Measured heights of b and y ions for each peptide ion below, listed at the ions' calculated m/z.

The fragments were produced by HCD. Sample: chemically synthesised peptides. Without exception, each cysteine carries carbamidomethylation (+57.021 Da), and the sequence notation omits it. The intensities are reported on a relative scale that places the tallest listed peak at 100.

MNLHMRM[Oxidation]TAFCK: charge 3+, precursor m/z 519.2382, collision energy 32
246.0907 / 100 <b2>
599.2699 / 72 <y9++>
307.1435 / 67 <y2>
712.8334 / 64 <y11++>
147.1128 / 62 <y1>
655.8120 / 52 <y10++>
530.7405 / 40 <y8++>
627.2742 / 32 <b5>
454.2119 / 29 <y3>
551.7513 / 22 <b9++>
525.2490 / 17 <y4>
626.2966 / 17 <y5>
465.2202 / 14 <y7++>
496.2337 / 13 <b4>
516.2328 / 13 <b8++>
625.2856 / 9 <b10++>
359.1747 / 8 <b3>
392.1913 / 7 <b6++>
465.7090 / 7 <b7++>
1060.4736 / 4 <y8>
929.4332 / 3 <y7>

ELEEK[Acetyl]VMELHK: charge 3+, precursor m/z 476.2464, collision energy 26
657.3389 / 100 <y5>
463.7600 / 83 <y7++>
592.8026 / 81 <y9++>
756.4073 / 68 <y6>
528.2813 / 62 <y8++>
526.2984 / 49 <y4>
147.1128 / 44 <y1>
284.1717 / 23 <y2>
329.1731 / 23 <y5++>
397.2558 / 20 <y3>
378.7073 / 19 <y6++>
926.5128 / 15 <y7>
243.1339 / 8 <b2>
649.3447 / 8 <y10++>

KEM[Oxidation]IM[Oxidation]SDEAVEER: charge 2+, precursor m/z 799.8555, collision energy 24
304.1616 / 100 <y2>
732.3522 / 94 <y6>
1081.4467 / 71 <y9>
1295.5494 / 69 <b11>
867.3586 / 67 <b7>
934.4113 / 62 <y8>
1470.6086 / 44 <y12>
433.2041 / 40 <y3>
1341.5660 / 40 <y11>
671.2867 / 35 <y11++>
735.8080 / 35 <y12++>
1194.5306 / 35 <y10>
175.1190 / 29 <y1>
603.3097 / 29 <y5>
847.3792 / 29 <y7>
1166.5068 / 27 <b10>
1424.5919 / 25 <b12>
518.2643 / 23 <b4>
405.1802 / 19 <b3>
665.2997 / 19 <b5>

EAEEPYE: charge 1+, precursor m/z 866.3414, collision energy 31
408.1765 / 100 <y3>
311.1237 / 34 <y2>
330.1296 / 11 <b3>
201.0870 / 6 <b2>
459.1722 / 5 <b4>
537.2191 / 4 <y4>
148.0604 / 3 <y1>
719.2883 / 2 <b6>
556.2249 / 1 <b5>

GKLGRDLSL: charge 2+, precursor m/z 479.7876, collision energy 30
773.4516 / 100 <y7>
660.3675 / 52 <y6>
186.1237 / 31 <b2>
414.2403 / 13 <b8++>
219.1339 / 12 <y2>
627.3573 / 11 <b6>
740.4413 / 11 <b7>
132.1019 / 10 <y1>
299.2078 / 9 <b3>
451.2769 / 8 <y8++>
827.4734 / 6 <b8>
370.7243 / 4 <b7++>
314.1823 / 3 <b6++>
603.3461 / 2 <y5>

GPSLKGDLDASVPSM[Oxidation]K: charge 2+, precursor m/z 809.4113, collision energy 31
478.2330 / 100 <y4>
1140.5895 / 55 <b12>
1135.5299 / 28 <y11>
242.1135 / 17 <b3>
768.4250 / 15 <b8>
355.1976 / 11 <b4>
632.3161 / 10 <y12++>
883.4520 / 10 <b9>
483.2926 / 9 <b5>
735.3705 / 9 <y7>
1041.5211 / 9 <b11>
1263.6249 / 9 <y12>
294.1482 / 8 <y2>
688.8582 / 8 <y13++>
655.3409 / 7 <b7>
954.4891 / 6 <b10>
381.1802 / 5 <y3>
577.3014 / 5 <y5>
850.3975 / 5 <y8>
155.0815 / 4 <b2>
540.3140 / 4 <b6>
664.3334 / 4 <y6>
963.4816 / 4 <y9>
147.1128 / 3 <y1>
1078.5085 / 3 <y10>
732.3741 / 2 <y14++>
780.9005 / 2 <y15++>
1324.6743 / 2 <b14>
1463.7410 / 2 <y14>